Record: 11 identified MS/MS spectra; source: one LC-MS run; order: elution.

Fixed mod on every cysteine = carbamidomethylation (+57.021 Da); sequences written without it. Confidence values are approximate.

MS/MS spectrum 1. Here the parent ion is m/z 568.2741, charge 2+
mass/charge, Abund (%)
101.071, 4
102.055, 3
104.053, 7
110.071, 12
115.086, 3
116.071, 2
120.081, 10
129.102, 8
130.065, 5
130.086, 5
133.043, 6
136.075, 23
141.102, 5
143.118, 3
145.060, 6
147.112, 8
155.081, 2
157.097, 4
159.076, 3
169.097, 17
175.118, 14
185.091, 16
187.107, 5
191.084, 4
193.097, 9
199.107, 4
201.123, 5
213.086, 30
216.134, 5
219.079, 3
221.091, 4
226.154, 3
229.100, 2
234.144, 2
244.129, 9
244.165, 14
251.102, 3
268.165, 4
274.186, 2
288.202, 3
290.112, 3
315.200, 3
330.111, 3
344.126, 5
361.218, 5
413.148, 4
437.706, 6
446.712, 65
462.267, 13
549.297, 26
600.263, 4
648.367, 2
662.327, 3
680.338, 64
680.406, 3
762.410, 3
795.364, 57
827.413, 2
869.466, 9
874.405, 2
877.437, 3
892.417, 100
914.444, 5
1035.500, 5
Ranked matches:
#1 SGVPDMSTSVR [0.99]
Theoretical neutral mass: 1134.5339 Da | Error: -0.2 ppm | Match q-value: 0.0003
Peak annotations:
- y1, 175.118
- y2, 274.186
- y3, 361.218
- y4, 462.267
- y5, 549.297
- y6, 680.338
- y7, 795.364
- y8, 892.417
- y8²⁺, 446.712
- b2, 145.060
- b3, 244.129
- y6-H2O, 662.327
- y8-H2O, 874.405
- y8-H2O²⁺, 437.706
- a3, 216.134
- internal-GV-CO, 129.102
- internal-GV, 157.097
- internal-SV-H2O, 169.097
- internal-PD-CO, 185.091
- internal-SV, 187.107
- internal-MS-CO, 191.084
- internal-PD, 213.086
- internal-MS, 219.079
- internal-PDM, 344.126
- immonium M, 104.053

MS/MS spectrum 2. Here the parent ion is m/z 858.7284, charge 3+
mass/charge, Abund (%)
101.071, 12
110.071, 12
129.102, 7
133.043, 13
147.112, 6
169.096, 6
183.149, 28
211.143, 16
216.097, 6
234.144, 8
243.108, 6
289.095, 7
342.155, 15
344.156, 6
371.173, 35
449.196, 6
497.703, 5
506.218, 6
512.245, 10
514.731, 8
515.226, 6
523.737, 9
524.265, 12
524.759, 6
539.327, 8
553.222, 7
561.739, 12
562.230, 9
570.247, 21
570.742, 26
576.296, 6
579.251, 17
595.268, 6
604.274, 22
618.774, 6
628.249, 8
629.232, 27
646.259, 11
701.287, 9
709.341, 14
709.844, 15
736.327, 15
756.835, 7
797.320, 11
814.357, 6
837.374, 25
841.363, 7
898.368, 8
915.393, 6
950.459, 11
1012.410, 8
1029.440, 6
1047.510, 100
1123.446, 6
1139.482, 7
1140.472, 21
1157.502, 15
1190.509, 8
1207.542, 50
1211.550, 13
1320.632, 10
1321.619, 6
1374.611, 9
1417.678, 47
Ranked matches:
#1 QCNKDPATNQPICPLTCNDLSK [0.99]
Theoretical neutral mass: 2573.1672 Da | Error: -1.5 ppm | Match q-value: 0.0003
Peak annotations:
- y1, 147.112
- y2, 234.144
- y5, 576.296
- y6, 736.327
- y7, 837.374
- y8, 950.459
- y9, 1047.510
- y10, 1207.542
- y10²⁺, 604.274
- y11, 1320.632
- y12, 1417.678
- y12²⁺, 709.341
- b2, 289.095
- b5, 646.259
- b8, 915.393
- b9, 1029.440
- b9²⁺, 515.226
- b10, 1157.502
- b10²⁺, 579.251
- y1-H2O, 129.102
- y10-NH3, 1190.509
- y10-H2O²⁺, 595.268
- b5-H2O, 628.249
- b5-NH3, 629.232
- b7-NH3, 797.320
- b8-NH3, 898.368
- b8-H2O²⁺, 449.196
- b9-NH3, 1012.410
- b9-H2O²⁺, 506.218
- b10-H2O, 1139.482
- b10-NH3, 1140.472
- b10-H2O²⁺, 570.247
- b10-NH3²⁺, 570.742
- b11-H2O²⁺, 618.774
- a1, 101.071
- internal-PA, 169.096
- internal-PI-CO, 183.149
- internal-PI, 211.143
- internal-TN, 216.097
- internal-NQ, 243.108
- internal-TNQ, 344.156
- internal-PIC, 371.173
- internal-PATNQ, 512.245
- internal-PLTCND, 701.287
- immonium C(cam), 133.043
- y12²⁺ M+1, 709.844

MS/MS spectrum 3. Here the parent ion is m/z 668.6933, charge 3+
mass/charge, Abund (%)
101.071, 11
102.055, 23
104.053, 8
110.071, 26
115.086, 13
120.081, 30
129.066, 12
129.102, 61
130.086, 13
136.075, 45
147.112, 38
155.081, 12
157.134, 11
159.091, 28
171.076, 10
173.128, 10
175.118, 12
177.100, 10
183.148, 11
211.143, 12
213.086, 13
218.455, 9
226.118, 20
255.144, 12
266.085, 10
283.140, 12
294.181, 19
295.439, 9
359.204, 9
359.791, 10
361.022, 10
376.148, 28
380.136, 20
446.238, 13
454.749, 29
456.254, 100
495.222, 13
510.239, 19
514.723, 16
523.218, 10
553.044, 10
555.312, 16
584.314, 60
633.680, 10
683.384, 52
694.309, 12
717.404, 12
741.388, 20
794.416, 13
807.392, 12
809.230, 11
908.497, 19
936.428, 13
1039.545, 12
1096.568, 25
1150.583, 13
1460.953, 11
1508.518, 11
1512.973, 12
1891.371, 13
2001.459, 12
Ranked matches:
#1 KSEPIWLGGAGPQVQPSPR [0.99]
Theoretical neutral mass: 2003.0589 Da | Error: -0.4 ppm | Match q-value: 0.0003
Peak annotations:
- y1, 175.118
- y3, 359.204
- y4, 456.254
- y5, 584.314
- y6, 683.384
- y8, 908.497
- y8²⁺, 454.749
- y12, 1150.583
- b5, 555.312
- b6, 741.388
- b10, 1039.545
- b11, 1096.568
- y2-NH3, 255.144
- y7-NH3, 794.416
- y8-NH3²⁺, 446.238
- internal-AGP, 226.118
- internal-GPQ, 283.140
- immonium Q, 101.071
- immonium E, 102.055
- immonium W, 159.091

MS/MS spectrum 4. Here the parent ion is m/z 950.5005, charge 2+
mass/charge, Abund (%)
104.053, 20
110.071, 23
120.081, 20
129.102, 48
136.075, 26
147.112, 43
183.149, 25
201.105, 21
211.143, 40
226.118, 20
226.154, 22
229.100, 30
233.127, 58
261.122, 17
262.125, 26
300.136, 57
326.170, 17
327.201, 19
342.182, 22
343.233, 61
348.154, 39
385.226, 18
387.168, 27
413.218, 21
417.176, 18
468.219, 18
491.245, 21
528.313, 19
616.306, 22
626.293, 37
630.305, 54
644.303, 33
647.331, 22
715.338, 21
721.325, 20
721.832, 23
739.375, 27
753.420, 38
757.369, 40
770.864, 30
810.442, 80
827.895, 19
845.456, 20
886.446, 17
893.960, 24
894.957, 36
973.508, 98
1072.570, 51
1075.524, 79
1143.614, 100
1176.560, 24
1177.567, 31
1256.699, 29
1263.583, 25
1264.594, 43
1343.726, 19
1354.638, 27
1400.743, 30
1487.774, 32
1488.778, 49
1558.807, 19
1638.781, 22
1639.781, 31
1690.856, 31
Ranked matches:
#1 IPMASGSIAVYGPQGQPVK [0.99]
Theoretical neutral mass: 1898.9924 Da | Error: -3.1 ppm | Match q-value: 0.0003
Peak annotations:
- y1, 147.112
- y3, 343.233
- y5, 528.313
- y7, 753.420
- y8, 810.442
- y9, 973.508
- y10, 1072.570
- y11, 1143.614
- y12, 1256.699
- y13, 1343.726
- y14, 1400.743
- y15, 1487.774
- y16, 1558.807
- y18²⁺, 893.960
- b2, 211.143
- b3, 342.182
- b4, 413.218
- b7, 644.303
- y1-H2O, 129.102
- b7-H2O, 626.293
- b8-H2O, 739.375
- a2, 183.149
- a4, 385.226
- a7, 616.306
- internal-PM-CO, 201.105
- internal-PQ, 226.118
- internal-PM, 229.100
- internal-PMA, 300.136
- internal-PMAS, 387.168
- immonium M, 104.053
- immonium Y, 136.075
- y15 M+1, 1488.778

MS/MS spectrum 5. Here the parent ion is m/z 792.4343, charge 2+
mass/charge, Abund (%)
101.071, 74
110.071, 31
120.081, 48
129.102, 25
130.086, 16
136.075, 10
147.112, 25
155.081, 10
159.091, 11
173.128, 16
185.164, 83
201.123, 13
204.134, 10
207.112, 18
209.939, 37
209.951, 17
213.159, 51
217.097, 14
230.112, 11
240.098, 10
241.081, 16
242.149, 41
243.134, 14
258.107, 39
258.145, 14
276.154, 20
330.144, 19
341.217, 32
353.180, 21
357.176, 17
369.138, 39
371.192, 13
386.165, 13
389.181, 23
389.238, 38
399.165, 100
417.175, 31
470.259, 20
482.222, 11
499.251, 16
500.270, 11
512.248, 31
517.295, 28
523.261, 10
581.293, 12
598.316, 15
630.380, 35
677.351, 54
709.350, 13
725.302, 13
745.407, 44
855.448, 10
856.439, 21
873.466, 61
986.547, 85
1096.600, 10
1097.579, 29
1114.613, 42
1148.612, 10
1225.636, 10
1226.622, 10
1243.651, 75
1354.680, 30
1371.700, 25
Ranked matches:
#1 VLQEQLQDLQLEK [0.99]
Theoretical neutral mass: 1582.8566 Da | Error: -1.6 ppm | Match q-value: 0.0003
Peak annotations:
- y1, 147.112
- y2, 276.154
- y3, 389.238
- y4, 517.295
- y5, 630.380
- y6, 745.407
- y7, 873.466
- y8, 986.547
- y9, 1114.613
- y10, 1243.651
- y11, 1371.700
- b2, 213.159
- b3, 341.217
- b4, 470.259
- b5, 598.316
- y1-H2O, 129.102
- y1-NH3, 130.086
- y2-H2O, 258.145
- y4-NH3, 500.270
- y7-H2O, 855.448
- y7-NH3, 856.439
- y9-H2O, 1096.600
- y9-NH3, 1097.579
- y10-H2O, 1225.636
- y10-NH3, 1226.622
- y11-NH3, 1354.680
- y11-H2O²⁺, 677.351
- b5-NH3, 581.293
- a2, 185.164
- internal-QE-CO, 230.112
- internal-QE-H2O, 240.098
- internal-LQ, 242.149
- internal-LE, 243.134
- internal-QE, 258.107
- internal-LQE-H2O, 353.180
- internal-LQD, 357.176
- internal-LQE, 371.192
- internal-QEQ, 386.165
- internal-LQEQ, 499.251
- immonium Q, 101.071

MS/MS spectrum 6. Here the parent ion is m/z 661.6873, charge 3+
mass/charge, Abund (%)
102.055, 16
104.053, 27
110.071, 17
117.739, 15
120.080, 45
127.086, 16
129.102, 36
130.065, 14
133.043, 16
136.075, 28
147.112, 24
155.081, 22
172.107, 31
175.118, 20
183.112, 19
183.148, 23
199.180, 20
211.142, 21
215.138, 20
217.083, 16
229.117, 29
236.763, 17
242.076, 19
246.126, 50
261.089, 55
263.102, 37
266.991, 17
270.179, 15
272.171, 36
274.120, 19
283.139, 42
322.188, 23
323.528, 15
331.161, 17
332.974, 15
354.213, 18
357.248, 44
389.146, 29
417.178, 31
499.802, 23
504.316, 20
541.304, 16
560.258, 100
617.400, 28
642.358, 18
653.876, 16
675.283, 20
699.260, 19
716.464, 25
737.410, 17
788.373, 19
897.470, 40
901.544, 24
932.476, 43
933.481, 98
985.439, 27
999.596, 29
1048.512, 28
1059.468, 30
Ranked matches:
#1 GNNNHFTISPGQVIFPIK [0.90]
Theoretical neutral mass: 1982.0374 Da | Error: +1.3 ppm | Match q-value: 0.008
Peak annotations:
- y1, 147.112
- y3, 357.248
- y4, 504.316
- y5, 617.400
- y6, 716.464
- y8, 901.544
- y9²⁺, 499.802
- b9, 985.439
- y1-H2O, 129.102
- immonium H, 110.071
- immonium F, 120.080

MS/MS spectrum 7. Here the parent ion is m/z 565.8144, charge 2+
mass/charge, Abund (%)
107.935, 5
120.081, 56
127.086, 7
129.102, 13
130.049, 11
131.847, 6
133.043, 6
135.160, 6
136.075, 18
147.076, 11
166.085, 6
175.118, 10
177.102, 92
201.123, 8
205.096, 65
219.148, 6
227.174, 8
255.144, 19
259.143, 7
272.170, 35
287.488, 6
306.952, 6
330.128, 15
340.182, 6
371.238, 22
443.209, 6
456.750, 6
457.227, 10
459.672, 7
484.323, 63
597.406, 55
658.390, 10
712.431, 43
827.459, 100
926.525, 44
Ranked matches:
#1 GFVDDIIVPR [0.99]
Theoretical neutral mass: 1129.6132 Da | Error: +1.0 ppm | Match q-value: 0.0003
Peak annotations:
- y1, 175.118
- y2, 272.170
- y3, 371.238
- y4, 484.323
- y5, 597.406
- y6, 712.431
- y7, 827.459
- y8, 926.525
- b2, 205.096
- y2-NH3, 255.144
- a2, 177.102
- internal-II, 227.174
- internal-VDD, 330.128
- internal-VDDI, 443.209
- internal-DDII, 457.227
- immonium F, 120.081

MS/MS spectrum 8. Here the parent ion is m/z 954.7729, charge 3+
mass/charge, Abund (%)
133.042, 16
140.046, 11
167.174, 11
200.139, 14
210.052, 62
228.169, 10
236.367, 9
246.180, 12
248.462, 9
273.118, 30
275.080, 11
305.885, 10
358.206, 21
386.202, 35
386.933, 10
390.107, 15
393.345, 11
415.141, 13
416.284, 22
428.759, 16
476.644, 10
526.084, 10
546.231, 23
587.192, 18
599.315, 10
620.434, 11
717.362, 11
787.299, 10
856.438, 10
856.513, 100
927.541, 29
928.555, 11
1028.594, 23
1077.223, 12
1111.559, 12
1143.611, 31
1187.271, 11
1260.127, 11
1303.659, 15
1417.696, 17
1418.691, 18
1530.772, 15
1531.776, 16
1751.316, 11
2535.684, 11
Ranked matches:
#1 SANICPSDDGDTVLNCDTAPETLGIVK [0.90]
Theoretical neutral mass: 2861.3059 Da | Error: -3.2 ppm | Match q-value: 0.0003
Peak annotations:
- y2, 246.180
- y4, 416.284
- y8, 856.513
- y8²⁺, 428.759
- y9, 927.541
- y10, 1028.594
- y11, 1143.611
- y12, 1303.659
- y13, 1417.696
- y14, 1530.772
- b3, 273.118
- b4, 386.202
- b5, 546.231
- y2-H2O, 228.169
- a4, 358.206
- internal-NC, 275.080
- internal-NCD, 390.107
- internal-PSDD, 415.141
- internal-PSDDGD, 587.192
- immonium C(cam), 133.042
- y13 M+1, 1418.691
- y14 M+1, 1531.776

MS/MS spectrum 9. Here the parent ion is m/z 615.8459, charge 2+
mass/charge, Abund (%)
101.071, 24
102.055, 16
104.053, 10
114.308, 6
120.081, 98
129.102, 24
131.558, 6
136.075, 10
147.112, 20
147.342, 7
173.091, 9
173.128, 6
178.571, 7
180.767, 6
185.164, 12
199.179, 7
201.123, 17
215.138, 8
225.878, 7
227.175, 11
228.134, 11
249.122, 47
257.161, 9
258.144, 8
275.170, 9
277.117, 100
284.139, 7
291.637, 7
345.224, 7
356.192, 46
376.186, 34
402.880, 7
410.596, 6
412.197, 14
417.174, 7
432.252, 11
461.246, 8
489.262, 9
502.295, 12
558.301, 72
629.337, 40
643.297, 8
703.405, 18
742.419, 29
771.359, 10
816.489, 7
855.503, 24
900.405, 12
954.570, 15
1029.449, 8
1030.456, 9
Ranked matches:
#1 FEVLIAPWQK [0.99]
Theoretical neutral mass: 1229.6808 Da | Error: -2.9 ppm | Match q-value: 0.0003
Peak annotations:
- y1, 147.112
- y2, 275.170
- y3, 461.246
- y4, 558.301
- y5, 629.337
- y6, 742.419
- y7, 855.503
- y8, 954.570
- b2, 277.117
- b3, 376.186
- b4, 489.262
- y1-H2O, 129.102
- y2-H2O, 257.161
- y2-NH3, 258.144
- a2, 249.122
- internal-LI-CO, 199.179
- internal-LI, 227.175
- internal-PW, 284.139
- internal-PWQ, 412.197
- immonium Q, 101.071
- immonium E, 102.055
- immonium F, 120.081
Probable co-eluting peptide: ERDELQEELSAISGLR (3+, m/z 615.65): y3 345.224, y4 432.252, b5 643.297, y7 703.405, b6 771.359, y8 816.489, b7 900.405, b8 1029.449

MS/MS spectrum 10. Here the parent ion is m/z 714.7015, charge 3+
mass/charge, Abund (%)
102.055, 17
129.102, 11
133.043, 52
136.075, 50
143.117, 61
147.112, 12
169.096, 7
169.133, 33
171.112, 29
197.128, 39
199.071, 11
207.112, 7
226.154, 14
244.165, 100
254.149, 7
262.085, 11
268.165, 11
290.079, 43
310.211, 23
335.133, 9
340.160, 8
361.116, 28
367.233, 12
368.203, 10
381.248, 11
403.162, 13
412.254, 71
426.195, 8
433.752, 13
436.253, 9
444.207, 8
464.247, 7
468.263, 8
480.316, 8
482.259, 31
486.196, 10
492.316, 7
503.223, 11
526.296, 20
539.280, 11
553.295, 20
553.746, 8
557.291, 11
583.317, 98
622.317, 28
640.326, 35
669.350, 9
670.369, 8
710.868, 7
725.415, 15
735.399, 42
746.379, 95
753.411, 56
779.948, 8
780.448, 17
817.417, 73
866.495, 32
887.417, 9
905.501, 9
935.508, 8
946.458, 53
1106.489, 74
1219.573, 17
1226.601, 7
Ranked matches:
#1 AVPVLGDASLLCEAYGNPAPK [0.99]
Theoretical neutral mass: 2141.0827 Da | Error: -0.0 ppm | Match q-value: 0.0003
Peak annotations:
- y1, 147.112
- y2, 244.165
- y4, 412.254
- y5, 526.296
- y6, 583.317
- y7, 746.379
- y8, 817.417
- y9, 946.458
- y10, 1106.489
- y10²⁺, 553.746
- y11, 1219.573
- b2, 171.112
- b3, 268.165
- b4, 367.233
- b5, 480.316
- y1-H2O, 129.102
- y2-H2O, 226.154
- b10-H2O, 905.501
- a2, 143.117
- internal-PA, 169.096
- internal-VP-CO, 169.133
- internal-VP, 197.128
- internal-CE-CO, 262.085
- internal-CE, 290.079
- internal-PVL, 310.211
- internal-YGN, 335.133
- internal-GNPA, 340.160
- internal-CEA, 361.116
- internal-LCE, 403.162
- internal-PVLGD, 482.259
- internal-PVLGDA, 553.295
- immonium E, 102.055
- immonium C(cam), 133.043
- immonium Y, 136.075

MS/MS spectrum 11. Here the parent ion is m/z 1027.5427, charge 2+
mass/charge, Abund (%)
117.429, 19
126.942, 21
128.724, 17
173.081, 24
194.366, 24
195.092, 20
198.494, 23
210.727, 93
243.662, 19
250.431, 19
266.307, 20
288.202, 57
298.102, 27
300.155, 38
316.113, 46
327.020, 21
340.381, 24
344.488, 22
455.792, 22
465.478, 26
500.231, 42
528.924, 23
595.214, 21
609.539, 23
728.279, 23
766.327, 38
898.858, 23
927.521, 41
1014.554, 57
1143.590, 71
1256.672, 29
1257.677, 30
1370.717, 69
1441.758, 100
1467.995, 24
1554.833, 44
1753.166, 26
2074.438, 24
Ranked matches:
#1 EADLAIANLESPLINSDIR [0.99]
Theoretical neutral mass: 2053.0691 Da | Error: +0.8 ppm | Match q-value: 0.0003
Peak annotations:
- y2, 288.202
- y8, 927.521
- y9, 1014.554
- y10, 1143.590
- y11, 1256.672
- y12, 1370.717
- y13, 1441.758
- y14, 1554.833
- b3, 316.113
- b5, 500.231
- b3-H2O, 298.102
- internal-ADL, 300.155
- y11 M+1, 1257.677

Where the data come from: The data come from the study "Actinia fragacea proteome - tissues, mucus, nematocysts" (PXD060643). Taxonomy: Actinia fragacea. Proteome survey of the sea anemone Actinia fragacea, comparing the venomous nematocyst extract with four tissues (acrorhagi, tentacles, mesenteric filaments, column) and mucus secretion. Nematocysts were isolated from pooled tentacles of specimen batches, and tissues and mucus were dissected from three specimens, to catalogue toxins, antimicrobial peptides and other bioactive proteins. Conditions of this sample: extract: SDT buffer protein extract, trypsin digest. The digest was prepared with trypsin. The peptides were measured on Q Exactive HF.